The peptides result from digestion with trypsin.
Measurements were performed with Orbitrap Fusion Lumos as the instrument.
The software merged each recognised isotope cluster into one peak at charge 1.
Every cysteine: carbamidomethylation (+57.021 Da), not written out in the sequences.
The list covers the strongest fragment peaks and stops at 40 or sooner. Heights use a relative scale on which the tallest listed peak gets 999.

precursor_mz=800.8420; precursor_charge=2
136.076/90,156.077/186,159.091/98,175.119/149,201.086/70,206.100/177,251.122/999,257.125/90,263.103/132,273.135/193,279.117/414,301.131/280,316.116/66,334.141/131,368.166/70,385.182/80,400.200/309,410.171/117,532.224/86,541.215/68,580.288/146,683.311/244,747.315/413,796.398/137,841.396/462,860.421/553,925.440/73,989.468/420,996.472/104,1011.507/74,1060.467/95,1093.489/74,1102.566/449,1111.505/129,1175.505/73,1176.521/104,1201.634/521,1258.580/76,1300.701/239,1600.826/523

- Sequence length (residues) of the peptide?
  Number of residues: 13.

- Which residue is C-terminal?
  Histidine (H).

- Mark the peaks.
  156.077 y1 | 251.122 a2 | 257.125 y2 | 279.117 b2 | 316.116 internal-DAE | 334.141 internal-FDA | 385.182 y3 | 410.171 internal-FFD | 532.224 y4 | 541.215 b4 | 683.311 y6-CH4SO | 747.315 y6 | 796.398 y7-CH4SO | 925.440 y8-CH4SO | 996.472 y9-CH4SO | 1060.467 y9 | 1111.505 y10-CH4SO | 1175.505 y10 | 1258.580 y11-CH4SO

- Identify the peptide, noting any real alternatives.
  MFFDAELSQM(+15.99)QTH [0.99]

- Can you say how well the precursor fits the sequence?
  With a calculated m/z of 800.8422, the error comes to -0.2 ppm.

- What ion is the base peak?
  The peak at m/z 251.122 is the ion a2, which here means the first 2 residues (MF), charge 1+, minus CO.